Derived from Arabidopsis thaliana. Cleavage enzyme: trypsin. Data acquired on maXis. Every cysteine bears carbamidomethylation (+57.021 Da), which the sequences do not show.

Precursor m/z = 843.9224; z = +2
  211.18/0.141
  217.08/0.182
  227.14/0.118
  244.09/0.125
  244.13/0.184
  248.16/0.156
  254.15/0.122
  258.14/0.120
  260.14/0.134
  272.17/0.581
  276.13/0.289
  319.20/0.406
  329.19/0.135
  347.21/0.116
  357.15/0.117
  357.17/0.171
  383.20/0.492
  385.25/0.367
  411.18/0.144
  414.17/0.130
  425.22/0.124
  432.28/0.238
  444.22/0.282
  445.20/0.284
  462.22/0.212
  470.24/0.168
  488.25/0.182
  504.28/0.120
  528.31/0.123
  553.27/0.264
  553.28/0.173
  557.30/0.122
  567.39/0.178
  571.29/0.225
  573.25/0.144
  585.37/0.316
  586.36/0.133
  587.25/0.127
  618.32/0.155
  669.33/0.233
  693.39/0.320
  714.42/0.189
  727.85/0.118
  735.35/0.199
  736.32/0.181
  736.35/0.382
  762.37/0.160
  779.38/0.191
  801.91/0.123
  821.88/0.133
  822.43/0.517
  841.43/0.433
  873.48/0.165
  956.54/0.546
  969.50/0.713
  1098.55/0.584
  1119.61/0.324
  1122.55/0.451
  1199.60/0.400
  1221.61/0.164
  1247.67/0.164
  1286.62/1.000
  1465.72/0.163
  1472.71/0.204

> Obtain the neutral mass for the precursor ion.
Take the m/z, subtract 1.00728, multiply what remains by 2, and you get 1685.830 Da.

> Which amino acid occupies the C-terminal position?
It is lysine (K).

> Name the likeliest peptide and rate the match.
LTWSTQ[Deamidated]FENFLATK
How sure: 0.99

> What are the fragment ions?
248.16: y2; 319.20: y3; 383.20: b3-H2O; 432.28: y4; 470.24: b4-H2O; 488.25: b4; 571.29: b5-H2O; 693.39: y6; 727.85: y12-H2O++; 822.43: y7; 969.50: y8; 1098.55: y9; 1199.60: y10; 1286.62: y11; 1472.71: y12

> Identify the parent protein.
2-oxoglutarate dehydrogenase, mitochondrial (AT9943_LOCUS23167, A0A7G2FPY4), residues 246 to 259 (shared; other genes: 4).

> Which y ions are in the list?
y2, y3, y4, y6, y7, y8, y9, y10, y11 and y12.